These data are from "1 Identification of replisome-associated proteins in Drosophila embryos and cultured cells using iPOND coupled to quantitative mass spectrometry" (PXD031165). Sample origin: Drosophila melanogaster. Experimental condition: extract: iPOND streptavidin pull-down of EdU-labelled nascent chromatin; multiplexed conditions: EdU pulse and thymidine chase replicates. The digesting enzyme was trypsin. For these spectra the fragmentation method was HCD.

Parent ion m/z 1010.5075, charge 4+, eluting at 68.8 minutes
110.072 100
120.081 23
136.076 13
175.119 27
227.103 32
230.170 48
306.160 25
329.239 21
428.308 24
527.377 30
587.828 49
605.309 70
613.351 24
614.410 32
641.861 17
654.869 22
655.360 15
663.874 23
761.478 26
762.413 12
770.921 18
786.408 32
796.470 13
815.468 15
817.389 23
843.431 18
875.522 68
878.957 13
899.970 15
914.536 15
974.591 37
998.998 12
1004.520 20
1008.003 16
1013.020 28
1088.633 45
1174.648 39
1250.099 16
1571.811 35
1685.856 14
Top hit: [TMT6plex]-VVVSFNVNHTVDSEEEPEINPNADK[TMT6plex]PDLGEMR - 99%
Mass error: -0.9 ppm
Intensity explained: 92%
Observed mass: 4038.001 Da
Fragment assignments:
110.072: imm. H
605.309: y5
875.522: b6
587.828: y8++
230.170: whole tag
1088.633: b8
1174.648: y8
974.591: b7
1571.811: y12
786.408: y12++
227.103: internal-EP
614.410: b4
527.377: b3
1013.020: y16++
175.119: y1
761.478: b5
306.160: y2
613.351: b9++
428.308: b2
817.389: y7
120.081: imm. F
663.874: b10++
654.869: b10-H2O++
329.239: b1
770.921: b12++
843.431: y13++
1008.003: b16++
1250.099: y20++
899.970: y14++
655.360: b10-NH3++
1685.856: y13
878.957: b14++
762.413: b12-NH3++
998.998: b16-H2O++